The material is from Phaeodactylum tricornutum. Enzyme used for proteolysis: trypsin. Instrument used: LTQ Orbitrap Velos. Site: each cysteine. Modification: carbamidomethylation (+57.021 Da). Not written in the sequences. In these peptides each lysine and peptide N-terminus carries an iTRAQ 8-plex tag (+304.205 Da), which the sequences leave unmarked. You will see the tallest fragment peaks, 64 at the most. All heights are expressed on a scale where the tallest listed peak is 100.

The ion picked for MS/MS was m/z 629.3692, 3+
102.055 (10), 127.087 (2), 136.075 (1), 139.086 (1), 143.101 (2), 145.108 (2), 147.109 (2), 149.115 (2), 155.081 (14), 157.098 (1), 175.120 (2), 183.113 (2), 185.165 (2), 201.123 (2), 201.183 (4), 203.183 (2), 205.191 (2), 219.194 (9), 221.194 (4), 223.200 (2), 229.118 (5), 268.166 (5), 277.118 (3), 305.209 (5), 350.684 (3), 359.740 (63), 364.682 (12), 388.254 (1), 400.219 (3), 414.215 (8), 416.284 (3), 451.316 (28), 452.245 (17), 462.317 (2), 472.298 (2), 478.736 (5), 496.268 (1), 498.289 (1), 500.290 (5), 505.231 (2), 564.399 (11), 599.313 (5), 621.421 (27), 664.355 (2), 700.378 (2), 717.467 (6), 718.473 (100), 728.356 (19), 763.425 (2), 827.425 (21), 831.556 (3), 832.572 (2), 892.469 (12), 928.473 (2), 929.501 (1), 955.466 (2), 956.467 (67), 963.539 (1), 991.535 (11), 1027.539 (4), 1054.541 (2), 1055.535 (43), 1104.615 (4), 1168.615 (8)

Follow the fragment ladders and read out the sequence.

In neutral form, the 3+ precursor at m/z 629.3692 has a mass of 1885.086 Da.

In the y series, reading runs from the C-terminus and begins at water plus a proton (19.018):
y1 451.316: +432.298 = K(+304.21)
y2 564.399: +113.083 = L/I
y3 621.421: +57.022 = G
y4 718.473: +97.052 = P
y5 831.556: +113.083 = L/I
Spacing between the final y ion and MH+: 1054.54 = a gap (residues unknown)

We read the b series from the N-terminus, starting from a proton (1.007):
b1 452.245: +451.238 = M(+15.99) with the terminal +304.21
b2 599.313: +147.068 = F
b3 728.356: +129.043 = E
b4 827.425: +99.069 = V
b5 956.467: +129.042 = E
b6 1055.535: +99.068 = V
b7 1168.615: +113.080 = L/I

M[+15.9949]FEVEVIPGLK, calculated mass 1885.084 Da, is the peptide that was matched. These steps cannot tell L from I.

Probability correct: 99%
Assigned peaks:
mz,ion
102.055,E immonium
127.087,internal PG-28
155.081,internal PG
201.123,internal EV-28
229.118,internal EV
268.166,internal IPG
277.118,internal FE
305.209,cleaved tag
359.740,y4^2
416.284,y5^2
451.316,y1
452.245,b1
564.399,y2
599.313,b2
621.421,y3
664.355,b3-64
718.473,y4
728.356,b3
763.425,b4-64
827.425,b4
831.556,y5
892.469,b5-64
928.473,a5
956.467,b5
991.535,b6-64
1027.539,a6
1055.535,b6
1104.615,b7-64
1168.615,b7